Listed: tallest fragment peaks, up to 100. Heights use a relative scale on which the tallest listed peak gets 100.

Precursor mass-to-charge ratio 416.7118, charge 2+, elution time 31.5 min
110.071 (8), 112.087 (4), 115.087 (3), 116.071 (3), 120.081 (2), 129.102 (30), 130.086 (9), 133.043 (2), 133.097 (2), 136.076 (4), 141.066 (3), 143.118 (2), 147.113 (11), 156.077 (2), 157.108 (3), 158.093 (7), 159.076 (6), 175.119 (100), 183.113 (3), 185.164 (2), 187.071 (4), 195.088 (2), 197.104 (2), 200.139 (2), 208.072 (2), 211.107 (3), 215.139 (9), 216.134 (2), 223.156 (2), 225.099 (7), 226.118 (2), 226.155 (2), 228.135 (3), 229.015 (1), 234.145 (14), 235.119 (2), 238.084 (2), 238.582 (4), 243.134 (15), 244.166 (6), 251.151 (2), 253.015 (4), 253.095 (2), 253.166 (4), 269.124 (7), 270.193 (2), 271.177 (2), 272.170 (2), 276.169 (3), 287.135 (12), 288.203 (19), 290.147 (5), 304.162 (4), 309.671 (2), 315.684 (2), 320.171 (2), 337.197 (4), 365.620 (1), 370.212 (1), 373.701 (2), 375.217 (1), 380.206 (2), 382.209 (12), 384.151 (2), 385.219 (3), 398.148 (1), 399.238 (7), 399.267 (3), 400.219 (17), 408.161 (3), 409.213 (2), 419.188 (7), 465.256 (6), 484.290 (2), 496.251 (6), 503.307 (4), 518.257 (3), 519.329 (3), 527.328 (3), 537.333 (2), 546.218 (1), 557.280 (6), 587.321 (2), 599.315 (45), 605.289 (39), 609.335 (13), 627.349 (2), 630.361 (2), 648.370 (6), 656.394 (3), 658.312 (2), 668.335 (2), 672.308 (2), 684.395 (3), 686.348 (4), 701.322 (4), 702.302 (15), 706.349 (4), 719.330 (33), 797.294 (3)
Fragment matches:
mz,ion
112.087,immonium R-NH3
157.108,y1-H2O
158.093,y1-NH3
175.119,y1
200.139,a2
211.107,b2-NH3
228.135,b2
290.147,y2
419.188,y3
518.257,y4
605.289,y5
701.322,y6-H2O
702.302,y6-NH3
719.330,y6
Suggested sequence: INSVEDR
Match probability: 99%
Alternative assignments: none in contention
PTMs: none
Calculated monoisotopic mass: 831.4086 Da
Error: +0.5 ppm
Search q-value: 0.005
Stretches of unproven order: none

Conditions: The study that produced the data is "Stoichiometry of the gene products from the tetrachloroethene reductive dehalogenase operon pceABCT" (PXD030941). The proteins had been digested by trypsin. Spectra from Orbitrap Exploris 480.